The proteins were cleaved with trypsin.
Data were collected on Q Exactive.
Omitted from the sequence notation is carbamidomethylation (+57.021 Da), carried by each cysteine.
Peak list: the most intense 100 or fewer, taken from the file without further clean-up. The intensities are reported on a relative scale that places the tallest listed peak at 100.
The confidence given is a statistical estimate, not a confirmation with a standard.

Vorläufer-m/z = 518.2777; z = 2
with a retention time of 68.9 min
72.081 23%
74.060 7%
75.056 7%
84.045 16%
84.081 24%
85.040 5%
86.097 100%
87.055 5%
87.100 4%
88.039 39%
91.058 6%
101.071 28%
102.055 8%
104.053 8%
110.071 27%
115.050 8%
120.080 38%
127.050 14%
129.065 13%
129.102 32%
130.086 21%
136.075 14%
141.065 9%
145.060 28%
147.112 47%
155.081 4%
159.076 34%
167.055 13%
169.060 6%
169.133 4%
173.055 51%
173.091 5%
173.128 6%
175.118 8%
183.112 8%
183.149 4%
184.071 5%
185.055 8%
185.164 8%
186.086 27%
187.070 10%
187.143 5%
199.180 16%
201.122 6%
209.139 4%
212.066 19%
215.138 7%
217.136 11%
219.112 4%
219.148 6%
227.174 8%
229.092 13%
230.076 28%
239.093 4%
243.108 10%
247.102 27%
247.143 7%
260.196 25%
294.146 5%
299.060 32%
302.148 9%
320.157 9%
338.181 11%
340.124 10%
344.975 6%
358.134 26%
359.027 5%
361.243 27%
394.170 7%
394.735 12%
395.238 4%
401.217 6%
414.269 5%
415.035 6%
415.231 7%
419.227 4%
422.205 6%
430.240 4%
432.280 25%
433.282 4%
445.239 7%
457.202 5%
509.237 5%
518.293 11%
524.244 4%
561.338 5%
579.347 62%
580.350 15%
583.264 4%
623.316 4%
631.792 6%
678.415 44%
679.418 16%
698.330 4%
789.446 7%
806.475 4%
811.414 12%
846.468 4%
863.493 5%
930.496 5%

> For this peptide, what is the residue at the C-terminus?
K (lysine).

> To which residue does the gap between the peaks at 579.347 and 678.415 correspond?
Spacing 99.068 -> valine (V), residue mass 99.068.

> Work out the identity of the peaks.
{"72.081": "imm(V)", "74.060": "imm(T)", "84.045": "imm(Q-NH3)", "84.081": "imm(K-NH3)", "86.097": "imm(L/I)", "87.055": "internal-GG-CO", "87.100": "imm(L/I)+i", "88.039": "a1", "101.071": "imm(Q)", "115.050": "internal-GG", "120.080": "imm(F)", "129.102": "y1-H2O", "130.086": "y1-NH3", "145.060": "a2", "147.112": "y1", "155.081": "internal-AT-H2O", "173.055": "b2", "173.091": "internal-AT", "186.086": "internal-GQ", "187.143": "internal-TL-CO", "212.066": "b3-H2O", "215.138": "internal-TL", "219.112": "internal-FA", "219.148": "internal-VF-CO", "230.076": "b3", "243.108": "internal-GGQ", "247.143": "internal-VF", "260.196": "y2", "302.148": "internal-FAT-H2O", "320.157": "internal-FAT", "340.124": "b4-H2O", "358.134": "b4", "361.243": "y3", "394.735": "y7-H2O^2", "395.238": "y7-H2O^2+i", "414.269": "y4-H2O", "419.227": "internal-VFAT", "432.280": "y4", "433.282": "y4+i", "457.202": "b5", "561.338": "y5-H2O", "579.347": "y5", "580.350": "y5+i", "678.415": "y6", "679.418": "y6+i", "789.446": "y7-NH3", "806.475": "y7", "846.468": "y8-NH3", "863.493": "y8"}

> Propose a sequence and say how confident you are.
DGGQVFATLK
ID confidence: near certain

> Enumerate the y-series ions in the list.
y1, y2, y3, y4, y5, y6, y7 and y8.